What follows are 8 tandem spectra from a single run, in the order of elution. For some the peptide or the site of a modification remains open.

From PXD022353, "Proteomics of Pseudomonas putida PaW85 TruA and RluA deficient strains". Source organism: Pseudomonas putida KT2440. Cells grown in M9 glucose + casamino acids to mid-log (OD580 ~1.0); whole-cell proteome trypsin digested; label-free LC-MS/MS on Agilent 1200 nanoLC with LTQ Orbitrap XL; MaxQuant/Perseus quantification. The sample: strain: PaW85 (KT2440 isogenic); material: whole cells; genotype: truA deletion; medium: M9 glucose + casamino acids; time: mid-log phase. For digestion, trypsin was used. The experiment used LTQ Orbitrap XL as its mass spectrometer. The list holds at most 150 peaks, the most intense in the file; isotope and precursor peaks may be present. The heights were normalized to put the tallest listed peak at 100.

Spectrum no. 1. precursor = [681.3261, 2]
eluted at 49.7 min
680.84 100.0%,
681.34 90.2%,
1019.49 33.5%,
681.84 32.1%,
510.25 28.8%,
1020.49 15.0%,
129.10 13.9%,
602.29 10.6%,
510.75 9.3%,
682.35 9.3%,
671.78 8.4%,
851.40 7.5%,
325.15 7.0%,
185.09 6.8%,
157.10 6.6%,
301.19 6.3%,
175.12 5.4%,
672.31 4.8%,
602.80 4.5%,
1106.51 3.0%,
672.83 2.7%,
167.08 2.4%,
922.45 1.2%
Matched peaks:
175.12 y1
851.40 y7
922.45 y8
1019.49 y9
510.25 y9²⁺
1106.51 y10
602.29 y11²⁺
325.15 b4-H2O
672.31 parent-H2O²⁺
157.10 internal PS-CO
167.08 internal PS-H2O
185.09 internal PS
510.75 y9²⁺+i
602.80 y11²⁺+i
1020.49 y9+i
Interpretation: TGPSPAGQEQAYR
Chance of being right: 99%
Lower-ranked matches: none found
Modifications: none
Calculated mass: 1360.6371 Da
Cleavages seen: 6 of 12

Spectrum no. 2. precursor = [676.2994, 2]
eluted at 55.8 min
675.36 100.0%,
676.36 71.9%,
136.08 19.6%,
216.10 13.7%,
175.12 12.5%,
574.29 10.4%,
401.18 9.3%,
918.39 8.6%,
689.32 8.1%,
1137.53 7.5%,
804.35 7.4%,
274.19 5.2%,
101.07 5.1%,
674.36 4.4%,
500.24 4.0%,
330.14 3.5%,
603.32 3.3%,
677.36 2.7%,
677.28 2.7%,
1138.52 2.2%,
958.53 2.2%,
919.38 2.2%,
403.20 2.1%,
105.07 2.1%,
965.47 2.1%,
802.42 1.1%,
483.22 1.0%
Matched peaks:
175.12 y1
274.19 y2
574.29 y5
689.32 y6
804.35 y7
918.39 y8
500.24 y4-NH3
136.08 immonium Y
Interpretation: VNGYNDDGNEVR
Chance of being right: 98%
Lower-ranked matches: none found
Modifications: none
Calculated mass: 1350.5800 Da
Cleavages seen: 6 of 11
Probable co-eluting peptide: SQGDYQASIGNGR [z=2] - b2 216.10, y6 603.32, y7 674.36, y8 802.42, y11 1137.53

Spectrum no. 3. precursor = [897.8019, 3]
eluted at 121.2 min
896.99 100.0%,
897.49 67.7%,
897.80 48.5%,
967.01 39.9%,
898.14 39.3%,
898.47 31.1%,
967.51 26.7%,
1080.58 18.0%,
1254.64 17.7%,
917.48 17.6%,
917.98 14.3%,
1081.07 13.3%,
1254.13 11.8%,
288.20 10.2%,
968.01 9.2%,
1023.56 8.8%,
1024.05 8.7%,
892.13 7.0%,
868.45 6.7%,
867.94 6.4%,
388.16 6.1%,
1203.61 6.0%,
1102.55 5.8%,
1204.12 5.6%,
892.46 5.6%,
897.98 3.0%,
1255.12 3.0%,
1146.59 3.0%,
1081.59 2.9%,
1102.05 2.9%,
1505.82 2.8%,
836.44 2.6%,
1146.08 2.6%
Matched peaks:
867.94 y15²⁺
917.48 y16²⁺
967.01 y17²⁺
1023.56 y18²⁺
1080.58 y19²⁺
1146.08 y20²⁺
1203.61 y21²⁺
1254.13 y22²⁺
892.13 parent-NH3³⁺
897.80 parent³⁺
868.45 y15²⁺+i
892.46 parent-NH3³⁺+i
917.98 y16²⁺+i
967.51 y17²⁺+i
968.01 y17²⁺+2i
1081.07 y19²⁺+i
1254.64 y22²⁺+i
Interpretation: ALTDMNIVVAERVPLHTGHNPHNR
Chance of being right: 90%
Lower-ranked matches: none found
Modifications: none
Calculated mass: 2690.3823 Da
Cleavages seen: 8 of 23

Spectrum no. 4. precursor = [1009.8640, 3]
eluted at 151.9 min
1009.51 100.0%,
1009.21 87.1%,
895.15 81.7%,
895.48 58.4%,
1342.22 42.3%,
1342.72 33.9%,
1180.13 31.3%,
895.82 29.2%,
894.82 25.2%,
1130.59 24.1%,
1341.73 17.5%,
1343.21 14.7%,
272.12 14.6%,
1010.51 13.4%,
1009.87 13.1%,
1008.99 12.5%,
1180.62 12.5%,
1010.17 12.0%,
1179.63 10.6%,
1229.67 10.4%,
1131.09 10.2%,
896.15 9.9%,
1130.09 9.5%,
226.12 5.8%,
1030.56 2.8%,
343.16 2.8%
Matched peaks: none
Interpretation: no peptide assigned

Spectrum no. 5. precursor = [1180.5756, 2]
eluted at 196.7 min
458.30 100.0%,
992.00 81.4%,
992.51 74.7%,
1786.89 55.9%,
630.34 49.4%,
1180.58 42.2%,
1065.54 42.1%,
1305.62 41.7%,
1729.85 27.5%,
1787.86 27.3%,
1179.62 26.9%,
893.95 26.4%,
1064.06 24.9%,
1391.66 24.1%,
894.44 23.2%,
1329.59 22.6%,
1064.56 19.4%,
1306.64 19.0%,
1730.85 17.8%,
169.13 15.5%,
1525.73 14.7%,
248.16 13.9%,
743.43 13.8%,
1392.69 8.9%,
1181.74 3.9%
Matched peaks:
248.16 y2
458.30 y4
630.34 y6
743.43 y7
1391.66 y12
1729.85 y15
1786.89 y16
893.95 y16²⁺
992.00 y18²⁺
1065.54 y19²⁺
1787.86 b16
992.51 y18²⁺+i
1730.85 y15+i
Interpretation: ETFPVGPLQC(cam)NC(cam)TLIGDPLTK
Chance of being right: 45%
Lower-ranked matches: ETFPVGPLQC(cam)NC(cam)TIIGDPITK [20%]; ETFPVGPLQC(cam)NC(cam)TIIGDPLTK [20%]

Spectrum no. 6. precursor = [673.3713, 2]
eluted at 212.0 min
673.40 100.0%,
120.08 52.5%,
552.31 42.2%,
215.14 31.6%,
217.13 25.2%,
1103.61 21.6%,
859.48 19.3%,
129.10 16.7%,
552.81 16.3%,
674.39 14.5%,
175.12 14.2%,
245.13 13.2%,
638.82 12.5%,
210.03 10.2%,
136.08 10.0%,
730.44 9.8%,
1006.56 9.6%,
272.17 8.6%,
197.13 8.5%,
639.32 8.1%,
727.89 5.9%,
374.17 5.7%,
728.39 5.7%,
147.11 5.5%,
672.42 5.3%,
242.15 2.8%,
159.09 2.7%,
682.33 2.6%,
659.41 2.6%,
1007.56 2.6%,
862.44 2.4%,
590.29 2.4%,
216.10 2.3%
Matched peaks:
147.11 y1
659.41 y7
730.44 y8
859.48 y9
1006.56 y10
1103.61 y11
552.31 y11²⁺
129.10 y1-H2O
215.14 a2
216.10 internal ASG
217.13 internal PF-CO
245.13 internal PF
374.17 internal PFE
120.08 immonium F
552.81 y11²⁺+i
1007.56 y10+i
Interpretation: EIPFEALIAASGK
Chance of being right: 98%
Lower-ranked matches: none found
Modifications: none
Calculated mass: 1344.7289 Da
Cleavages seen: 6 of 12

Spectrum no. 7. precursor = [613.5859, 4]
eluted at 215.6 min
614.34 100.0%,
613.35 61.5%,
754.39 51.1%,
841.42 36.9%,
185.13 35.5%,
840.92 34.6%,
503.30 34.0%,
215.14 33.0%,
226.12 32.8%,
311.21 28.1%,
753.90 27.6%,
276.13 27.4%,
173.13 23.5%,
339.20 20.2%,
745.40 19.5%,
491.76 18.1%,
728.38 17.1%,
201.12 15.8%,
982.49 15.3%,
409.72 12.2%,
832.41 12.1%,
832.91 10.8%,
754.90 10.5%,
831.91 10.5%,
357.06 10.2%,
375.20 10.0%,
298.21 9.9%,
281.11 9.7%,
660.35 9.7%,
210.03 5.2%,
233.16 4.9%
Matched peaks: none
Interpretation: no confident match

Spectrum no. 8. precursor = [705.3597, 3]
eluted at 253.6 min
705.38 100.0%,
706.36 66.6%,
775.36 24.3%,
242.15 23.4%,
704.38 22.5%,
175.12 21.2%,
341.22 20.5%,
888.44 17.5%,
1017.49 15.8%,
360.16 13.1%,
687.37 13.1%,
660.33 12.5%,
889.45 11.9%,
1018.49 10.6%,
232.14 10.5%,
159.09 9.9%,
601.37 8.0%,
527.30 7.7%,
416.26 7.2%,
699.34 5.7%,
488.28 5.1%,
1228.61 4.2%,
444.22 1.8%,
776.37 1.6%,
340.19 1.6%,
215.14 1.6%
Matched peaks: none
Interpretation: no confident match